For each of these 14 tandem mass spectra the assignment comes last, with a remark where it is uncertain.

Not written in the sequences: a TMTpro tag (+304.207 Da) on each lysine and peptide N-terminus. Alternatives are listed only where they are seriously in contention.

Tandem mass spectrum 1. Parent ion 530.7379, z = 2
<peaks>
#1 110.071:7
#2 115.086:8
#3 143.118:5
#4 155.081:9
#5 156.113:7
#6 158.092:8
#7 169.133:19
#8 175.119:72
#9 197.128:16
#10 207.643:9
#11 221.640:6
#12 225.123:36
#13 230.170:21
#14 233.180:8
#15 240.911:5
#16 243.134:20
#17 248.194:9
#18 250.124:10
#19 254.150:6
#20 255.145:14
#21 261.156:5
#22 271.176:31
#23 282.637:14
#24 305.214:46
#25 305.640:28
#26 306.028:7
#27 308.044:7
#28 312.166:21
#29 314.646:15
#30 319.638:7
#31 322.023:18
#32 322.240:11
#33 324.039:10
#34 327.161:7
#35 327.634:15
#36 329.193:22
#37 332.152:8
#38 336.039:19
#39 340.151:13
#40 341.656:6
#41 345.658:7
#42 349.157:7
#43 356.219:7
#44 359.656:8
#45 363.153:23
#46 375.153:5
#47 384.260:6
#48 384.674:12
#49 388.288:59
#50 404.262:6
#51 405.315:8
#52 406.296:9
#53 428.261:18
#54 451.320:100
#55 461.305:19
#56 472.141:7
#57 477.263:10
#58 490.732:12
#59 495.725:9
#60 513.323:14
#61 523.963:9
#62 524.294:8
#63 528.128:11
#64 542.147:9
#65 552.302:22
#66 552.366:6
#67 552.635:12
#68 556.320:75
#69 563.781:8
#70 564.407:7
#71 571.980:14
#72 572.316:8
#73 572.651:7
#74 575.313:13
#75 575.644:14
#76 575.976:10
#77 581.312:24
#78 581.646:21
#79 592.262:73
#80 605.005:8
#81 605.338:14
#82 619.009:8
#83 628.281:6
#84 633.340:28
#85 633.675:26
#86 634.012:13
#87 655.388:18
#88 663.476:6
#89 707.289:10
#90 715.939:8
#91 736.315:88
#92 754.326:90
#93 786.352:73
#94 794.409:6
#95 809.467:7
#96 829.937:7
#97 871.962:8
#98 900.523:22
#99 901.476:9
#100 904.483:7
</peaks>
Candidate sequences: no reliable match

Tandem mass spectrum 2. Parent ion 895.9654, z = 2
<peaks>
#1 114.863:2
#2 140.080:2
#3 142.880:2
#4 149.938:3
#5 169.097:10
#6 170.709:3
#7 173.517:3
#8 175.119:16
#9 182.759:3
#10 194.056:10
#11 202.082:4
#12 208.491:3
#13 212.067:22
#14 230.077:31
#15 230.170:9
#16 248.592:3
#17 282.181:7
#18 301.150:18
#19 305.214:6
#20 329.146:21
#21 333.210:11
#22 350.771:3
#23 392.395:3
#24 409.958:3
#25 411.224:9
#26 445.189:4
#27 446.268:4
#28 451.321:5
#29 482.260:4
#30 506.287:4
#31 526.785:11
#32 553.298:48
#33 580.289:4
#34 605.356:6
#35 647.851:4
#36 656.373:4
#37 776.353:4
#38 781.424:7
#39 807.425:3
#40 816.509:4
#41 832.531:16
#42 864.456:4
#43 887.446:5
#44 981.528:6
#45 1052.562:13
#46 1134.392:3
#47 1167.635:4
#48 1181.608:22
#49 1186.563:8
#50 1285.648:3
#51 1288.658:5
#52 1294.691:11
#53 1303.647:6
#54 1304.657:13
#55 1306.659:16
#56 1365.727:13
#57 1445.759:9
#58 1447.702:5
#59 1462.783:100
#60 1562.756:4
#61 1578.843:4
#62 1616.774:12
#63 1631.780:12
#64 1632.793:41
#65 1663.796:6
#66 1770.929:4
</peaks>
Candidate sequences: unidentified

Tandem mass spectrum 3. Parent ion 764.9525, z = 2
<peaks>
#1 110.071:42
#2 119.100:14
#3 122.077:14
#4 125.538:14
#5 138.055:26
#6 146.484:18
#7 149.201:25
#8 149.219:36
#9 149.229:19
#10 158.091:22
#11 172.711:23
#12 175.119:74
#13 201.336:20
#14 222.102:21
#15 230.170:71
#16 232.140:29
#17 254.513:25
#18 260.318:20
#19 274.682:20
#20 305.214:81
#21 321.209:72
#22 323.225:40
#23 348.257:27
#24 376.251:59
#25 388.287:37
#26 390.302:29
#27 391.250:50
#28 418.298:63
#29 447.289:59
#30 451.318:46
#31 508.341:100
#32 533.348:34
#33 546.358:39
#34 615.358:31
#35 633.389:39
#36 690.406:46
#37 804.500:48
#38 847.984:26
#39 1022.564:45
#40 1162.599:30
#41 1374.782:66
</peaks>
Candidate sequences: no confident match

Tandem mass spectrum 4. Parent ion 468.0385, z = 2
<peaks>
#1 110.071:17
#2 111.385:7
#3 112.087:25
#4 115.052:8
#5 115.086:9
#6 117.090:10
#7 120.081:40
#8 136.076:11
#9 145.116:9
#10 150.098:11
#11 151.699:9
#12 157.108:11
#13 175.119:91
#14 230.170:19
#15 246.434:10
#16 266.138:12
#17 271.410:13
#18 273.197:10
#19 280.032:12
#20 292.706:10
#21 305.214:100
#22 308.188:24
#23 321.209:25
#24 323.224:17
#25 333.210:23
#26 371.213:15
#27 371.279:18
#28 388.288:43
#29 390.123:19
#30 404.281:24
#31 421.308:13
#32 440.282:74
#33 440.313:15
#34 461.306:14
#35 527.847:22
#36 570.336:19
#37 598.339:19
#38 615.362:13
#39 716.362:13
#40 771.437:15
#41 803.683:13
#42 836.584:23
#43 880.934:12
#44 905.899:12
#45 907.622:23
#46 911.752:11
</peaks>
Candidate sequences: no confident match

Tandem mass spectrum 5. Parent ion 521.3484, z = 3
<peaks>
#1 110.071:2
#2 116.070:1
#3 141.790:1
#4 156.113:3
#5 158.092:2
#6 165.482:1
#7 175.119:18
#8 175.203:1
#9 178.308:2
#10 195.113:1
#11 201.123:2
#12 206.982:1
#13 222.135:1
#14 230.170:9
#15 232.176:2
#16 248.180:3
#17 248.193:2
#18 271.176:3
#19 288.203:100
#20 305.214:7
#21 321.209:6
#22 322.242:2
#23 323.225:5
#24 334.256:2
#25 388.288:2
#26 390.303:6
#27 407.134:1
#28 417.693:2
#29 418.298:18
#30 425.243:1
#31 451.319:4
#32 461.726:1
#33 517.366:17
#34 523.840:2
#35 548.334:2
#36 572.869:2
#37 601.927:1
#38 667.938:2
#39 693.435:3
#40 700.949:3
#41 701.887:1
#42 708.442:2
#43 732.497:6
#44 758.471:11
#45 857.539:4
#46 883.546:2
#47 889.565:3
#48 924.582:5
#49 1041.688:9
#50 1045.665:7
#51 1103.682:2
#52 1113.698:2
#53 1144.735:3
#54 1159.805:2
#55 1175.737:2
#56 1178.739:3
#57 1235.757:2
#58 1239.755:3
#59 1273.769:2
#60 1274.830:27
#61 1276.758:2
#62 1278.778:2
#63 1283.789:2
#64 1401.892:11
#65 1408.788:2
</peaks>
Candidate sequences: {"IVPIKDIR": "medium, 70%", "other": "very low, 30%"}
Identified fragments: 158.092: y1-NH3+, 175.119: y1+, 271.176: y2-NH3+, 288.203: y2+, 305.214: tag ion, 390.303: a1+, 418.298: b1+, 517.366: b2+, 548.334: int KD, 572.869: y7++, 758.471: int PIKD, 1045.665: y6+, 1144.735: y7+, 1159.805: b5+, 1274.830: b6+

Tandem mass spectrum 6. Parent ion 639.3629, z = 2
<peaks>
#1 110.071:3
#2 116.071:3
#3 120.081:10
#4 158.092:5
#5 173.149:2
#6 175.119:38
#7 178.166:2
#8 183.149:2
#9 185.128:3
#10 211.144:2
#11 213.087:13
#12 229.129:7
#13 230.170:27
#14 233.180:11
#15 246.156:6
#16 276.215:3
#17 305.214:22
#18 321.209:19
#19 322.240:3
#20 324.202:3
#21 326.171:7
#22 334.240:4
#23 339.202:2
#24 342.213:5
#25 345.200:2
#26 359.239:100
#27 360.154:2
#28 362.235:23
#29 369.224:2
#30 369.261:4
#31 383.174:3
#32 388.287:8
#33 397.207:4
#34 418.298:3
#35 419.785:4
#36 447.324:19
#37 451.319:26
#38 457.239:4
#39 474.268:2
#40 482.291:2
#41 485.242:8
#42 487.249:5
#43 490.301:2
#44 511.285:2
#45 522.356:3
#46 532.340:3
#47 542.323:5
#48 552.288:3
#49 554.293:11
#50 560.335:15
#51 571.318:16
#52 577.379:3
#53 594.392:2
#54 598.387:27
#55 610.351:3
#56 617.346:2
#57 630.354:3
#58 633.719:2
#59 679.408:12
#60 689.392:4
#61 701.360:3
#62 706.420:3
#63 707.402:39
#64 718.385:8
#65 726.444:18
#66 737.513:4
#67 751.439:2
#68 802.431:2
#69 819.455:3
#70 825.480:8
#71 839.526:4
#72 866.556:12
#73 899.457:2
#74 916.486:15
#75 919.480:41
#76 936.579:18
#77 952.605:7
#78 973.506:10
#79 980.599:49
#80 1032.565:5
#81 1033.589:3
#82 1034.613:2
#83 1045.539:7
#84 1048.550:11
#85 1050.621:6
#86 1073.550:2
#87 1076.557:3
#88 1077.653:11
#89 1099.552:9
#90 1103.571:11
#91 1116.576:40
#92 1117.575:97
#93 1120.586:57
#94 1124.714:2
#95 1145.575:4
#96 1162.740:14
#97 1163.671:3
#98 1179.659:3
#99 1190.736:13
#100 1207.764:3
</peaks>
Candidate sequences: not identified

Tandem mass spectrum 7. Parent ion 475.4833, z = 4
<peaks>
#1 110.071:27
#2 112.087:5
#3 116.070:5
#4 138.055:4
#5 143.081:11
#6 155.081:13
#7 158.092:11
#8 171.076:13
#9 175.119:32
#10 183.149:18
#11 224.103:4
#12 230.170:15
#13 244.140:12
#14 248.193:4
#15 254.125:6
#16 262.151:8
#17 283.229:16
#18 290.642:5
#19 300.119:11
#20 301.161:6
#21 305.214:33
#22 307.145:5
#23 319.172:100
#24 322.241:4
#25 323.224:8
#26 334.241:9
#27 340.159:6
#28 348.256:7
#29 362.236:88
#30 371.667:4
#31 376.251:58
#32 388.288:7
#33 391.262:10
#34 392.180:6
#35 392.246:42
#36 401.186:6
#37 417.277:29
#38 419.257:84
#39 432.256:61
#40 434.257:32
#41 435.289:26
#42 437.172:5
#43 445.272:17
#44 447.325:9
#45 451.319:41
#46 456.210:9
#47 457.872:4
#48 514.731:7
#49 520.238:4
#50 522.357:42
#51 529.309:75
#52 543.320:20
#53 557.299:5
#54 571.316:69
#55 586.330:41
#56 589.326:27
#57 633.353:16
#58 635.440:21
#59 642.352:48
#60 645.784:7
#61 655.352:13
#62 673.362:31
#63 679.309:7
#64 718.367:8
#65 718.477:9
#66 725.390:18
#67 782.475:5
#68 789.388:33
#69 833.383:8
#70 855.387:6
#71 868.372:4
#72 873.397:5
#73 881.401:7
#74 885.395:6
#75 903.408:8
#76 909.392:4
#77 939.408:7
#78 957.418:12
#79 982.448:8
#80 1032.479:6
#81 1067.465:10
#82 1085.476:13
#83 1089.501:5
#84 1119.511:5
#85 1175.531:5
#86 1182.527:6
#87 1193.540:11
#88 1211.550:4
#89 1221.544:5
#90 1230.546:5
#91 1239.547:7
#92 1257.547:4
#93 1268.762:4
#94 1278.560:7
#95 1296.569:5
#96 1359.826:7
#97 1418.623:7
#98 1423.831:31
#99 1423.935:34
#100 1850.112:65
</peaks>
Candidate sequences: no peptide assigned

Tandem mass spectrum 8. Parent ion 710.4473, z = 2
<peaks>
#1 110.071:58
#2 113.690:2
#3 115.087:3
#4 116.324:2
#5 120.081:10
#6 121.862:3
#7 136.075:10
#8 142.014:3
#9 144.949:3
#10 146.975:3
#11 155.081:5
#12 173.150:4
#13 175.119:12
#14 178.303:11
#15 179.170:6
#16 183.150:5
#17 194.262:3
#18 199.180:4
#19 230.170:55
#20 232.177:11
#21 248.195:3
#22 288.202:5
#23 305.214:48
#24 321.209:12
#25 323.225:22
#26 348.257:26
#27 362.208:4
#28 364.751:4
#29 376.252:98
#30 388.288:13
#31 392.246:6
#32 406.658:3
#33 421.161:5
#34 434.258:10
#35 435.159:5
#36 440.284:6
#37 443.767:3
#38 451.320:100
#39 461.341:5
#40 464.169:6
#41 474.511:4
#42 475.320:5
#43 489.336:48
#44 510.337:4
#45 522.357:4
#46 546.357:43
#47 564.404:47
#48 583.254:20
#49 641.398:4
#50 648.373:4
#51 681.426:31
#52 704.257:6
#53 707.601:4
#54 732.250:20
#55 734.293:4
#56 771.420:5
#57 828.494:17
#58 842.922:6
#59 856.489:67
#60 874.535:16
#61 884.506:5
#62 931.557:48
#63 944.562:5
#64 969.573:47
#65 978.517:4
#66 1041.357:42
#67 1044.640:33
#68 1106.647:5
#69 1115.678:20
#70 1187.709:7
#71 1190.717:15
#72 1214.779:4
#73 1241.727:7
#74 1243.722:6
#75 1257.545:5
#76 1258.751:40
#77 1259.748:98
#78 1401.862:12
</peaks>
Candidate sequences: {"ALGYFLK": "low, 45%", "other": "low, 55%"}
Identified fragments: 120.081: immonium F, 136.075: immonium Y, 305.214: tag ion, 348.257: a1+, 376.252: b1+, 451.320: y1+, 461.341: a2+, 489.336: b2+, 546.357: b3+, 564.404: y2+, 828.494: a5+, 856.489: b5+, 874.535: y4+, 931.557: y5+, 969.573: b6+, 1044.640: y6+

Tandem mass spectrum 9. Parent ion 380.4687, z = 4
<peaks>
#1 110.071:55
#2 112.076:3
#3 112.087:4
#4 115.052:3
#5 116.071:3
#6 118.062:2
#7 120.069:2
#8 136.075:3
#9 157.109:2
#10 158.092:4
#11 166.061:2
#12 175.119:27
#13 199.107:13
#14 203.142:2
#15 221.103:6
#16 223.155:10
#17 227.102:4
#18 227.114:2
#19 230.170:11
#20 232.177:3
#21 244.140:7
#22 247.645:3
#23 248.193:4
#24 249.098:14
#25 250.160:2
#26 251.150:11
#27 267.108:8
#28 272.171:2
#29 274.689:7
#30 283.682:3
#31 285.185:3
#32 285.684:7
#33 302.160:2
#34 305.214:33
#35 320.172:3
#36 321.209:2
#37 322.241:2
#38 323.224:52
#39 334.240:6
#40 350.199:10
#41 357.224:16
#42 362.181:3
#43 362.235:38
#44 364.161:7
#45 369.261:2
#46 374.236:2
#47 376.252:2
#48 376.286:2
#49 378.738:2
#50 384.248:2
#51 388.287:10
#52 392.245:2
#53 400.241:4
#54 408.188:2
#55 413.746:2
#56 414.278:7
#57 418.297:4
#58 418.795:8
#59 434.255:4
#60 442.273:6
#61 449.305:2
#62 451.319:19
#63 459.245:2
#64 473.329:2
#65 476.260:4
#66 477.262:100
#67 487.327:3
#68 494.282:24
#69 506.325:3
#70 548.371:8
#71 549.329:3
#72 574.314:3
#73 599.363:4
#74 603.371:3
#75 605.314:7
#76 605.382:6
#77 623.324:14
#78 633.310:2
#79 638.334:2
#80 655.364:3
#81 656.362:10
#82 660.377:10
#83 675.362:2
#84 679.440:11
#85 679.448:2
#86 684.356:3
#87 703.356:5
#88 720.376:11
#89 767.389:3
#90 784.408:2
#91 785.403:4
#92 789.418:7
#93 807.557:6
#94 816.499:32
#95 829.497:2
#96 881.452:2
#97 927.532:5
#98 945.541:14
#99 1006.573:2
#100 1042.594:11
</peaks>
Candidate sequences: none found

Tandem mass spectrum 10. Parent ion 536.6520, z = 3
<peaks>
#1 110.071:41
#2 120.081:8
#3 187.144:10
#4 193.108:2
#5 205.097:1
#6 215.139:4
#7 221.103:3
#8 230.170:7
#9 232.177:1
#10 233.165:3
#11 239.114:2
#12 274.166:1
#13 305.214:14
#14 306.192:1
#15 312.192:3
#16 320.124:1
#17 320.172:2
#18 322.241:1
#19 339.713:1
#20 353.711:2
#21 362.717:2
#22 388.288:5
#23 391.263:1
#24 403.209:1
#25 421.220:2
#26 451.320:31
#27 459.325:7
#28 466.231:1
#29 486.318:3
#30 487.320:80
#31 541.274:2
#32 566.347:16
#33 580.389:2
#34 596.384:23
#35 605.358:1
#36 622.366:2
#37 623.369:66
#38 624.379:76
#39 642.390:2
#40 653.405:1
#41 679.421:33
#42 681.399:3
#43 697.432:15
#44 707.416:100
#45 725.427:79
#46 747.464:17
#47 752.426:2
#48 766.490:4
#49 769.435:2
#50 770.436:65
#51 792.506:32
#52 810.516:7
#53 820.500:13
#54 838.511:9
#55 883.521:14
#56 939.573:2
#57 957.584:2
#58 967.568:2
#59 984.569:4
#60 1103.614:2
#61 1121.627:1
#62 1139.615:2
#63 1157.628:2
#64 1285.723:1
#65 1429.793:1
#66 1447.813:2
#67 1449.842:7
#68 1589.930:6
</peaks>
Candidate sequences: unknown

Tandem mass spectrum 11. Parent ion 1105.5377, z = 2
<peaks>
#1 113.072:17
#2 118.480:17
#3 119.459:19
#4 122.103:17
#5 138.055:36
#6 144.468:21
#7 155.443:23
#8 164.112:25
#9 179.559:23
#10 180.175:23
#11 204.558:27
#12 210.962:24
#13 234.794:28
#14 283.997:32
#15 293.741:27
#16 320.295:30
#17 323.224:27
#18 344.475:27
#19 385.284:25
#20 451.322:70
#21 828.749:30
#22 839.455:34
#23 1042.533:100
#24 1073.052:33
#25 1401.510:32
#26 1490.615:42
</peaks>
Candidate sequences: unknown

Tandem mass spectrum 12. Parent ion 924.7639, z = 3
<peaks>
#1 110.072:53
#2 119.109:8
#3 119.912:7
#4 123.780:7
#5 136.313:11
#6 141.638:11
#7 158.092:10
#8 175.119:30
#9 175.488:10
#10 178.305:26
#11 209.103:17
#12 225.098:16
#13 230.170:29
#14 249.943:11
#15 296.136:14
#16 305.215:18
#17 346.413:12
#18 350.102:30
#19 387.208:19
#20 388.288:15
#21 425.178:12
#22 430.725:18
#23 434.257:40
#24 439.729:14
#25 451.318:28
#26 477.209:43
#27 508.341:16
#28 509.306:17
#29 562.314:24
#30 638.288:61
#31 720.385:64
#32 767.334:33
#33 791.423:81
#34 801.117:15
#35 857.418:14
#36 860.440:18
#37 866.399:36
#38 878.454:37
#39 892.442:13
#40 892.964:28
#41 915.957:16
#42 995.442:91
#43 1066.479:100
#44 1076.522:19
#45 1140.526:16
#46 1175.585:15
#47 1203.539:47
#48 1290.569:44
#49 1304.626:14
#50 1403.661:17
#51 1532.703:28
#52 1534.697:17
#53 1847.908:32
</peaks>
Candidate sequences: no peptide assigned

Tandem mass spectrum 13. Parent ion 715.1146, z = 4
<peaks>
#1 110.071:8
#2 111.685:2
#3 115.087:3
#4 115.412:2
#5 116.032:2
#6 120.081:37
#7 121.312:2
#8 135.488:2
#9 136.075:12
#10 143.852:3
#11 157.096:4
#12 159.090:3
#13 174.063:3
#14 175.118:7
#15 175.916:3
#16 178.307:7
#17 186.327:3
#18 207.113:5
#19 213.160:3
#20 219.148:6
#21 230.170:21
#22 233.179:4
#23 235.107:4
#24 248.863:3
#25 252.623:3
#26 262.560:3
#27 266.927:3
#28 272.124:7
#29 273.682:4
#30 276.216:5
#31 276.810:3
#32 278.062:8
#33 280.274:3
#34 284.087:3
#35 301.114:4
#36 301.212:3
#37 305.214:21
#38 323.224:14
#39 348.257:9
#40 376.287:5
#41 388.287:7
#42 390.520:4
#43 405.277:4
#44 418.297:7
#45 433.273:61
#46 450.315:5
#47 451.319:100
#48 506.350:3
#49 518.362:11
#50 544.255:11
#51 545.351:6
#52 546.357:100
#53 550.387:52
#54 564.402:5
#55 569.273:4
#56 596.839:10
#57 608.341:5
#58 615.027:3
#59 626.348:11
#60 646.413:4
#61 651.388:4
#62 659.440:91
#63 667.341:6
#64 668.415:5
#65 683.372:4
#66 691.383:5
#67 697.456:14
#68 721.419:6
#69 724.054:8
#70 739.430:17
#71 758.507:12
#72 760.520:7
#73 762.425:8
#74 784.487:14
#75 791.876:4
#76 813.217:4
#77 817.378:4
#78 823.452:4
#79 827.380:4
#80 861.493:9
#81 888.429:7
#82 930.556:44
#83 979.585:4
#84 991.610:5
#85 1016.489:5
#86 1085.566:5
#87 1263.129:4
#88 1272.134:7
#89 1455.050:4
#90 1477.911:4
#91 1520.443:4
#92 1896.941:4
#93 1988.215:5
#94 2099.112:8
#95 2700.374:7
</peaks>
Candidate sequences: unknown

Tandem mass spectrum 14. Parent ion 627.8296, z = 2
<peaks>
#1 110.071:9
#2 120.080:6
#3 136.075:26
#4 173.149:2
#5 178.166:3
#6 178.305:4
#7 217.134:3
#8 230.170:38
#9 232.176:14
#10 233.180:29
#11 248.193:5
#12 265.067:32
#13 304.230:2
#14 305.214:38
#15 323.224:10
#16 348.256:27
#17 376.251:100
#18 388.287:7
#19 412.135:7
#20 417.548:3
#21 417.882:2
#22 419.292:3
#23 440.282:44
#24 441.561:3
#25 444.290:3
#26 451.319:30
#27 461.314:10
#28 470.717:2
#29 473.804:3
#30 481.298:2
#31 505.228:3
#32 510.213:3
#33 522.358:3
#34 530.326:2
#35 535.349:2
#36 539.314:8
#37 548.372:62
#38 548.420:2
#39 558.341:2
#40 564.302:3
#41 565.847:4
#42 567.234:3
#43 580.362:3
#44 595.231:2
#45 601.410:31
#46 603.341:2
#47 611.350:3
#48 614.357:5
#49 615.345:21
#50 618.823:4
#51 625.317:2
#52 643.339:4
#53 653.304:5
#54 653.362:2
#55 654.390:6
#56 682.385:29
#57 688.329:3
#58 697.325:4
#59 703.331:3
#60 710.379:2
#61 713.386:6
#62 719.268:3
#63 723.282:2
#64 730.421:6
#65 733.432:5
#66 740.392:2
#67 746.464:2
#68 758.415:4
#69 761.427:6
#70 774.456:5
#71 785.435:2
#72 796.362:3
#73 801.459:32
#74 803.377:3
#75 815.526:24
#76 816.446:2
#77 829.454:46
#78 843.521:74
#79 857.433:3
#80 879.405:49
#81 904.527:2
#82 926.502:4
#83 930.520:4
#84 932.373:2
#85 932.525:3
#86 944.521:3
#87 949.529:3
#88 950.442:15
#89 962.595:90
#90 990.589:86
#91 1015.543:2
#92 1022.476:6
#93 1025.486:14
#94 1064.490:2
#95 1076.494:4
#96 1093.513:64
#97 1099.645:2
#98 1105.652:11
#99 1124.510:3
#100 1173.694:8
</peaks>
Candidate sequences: unidentified

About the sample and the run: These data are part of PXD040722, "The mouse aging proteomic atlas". Derived from Mus musculus. The digesting enzyme was trypsin. Spectrometer: Orbitrap Fusion Lumos.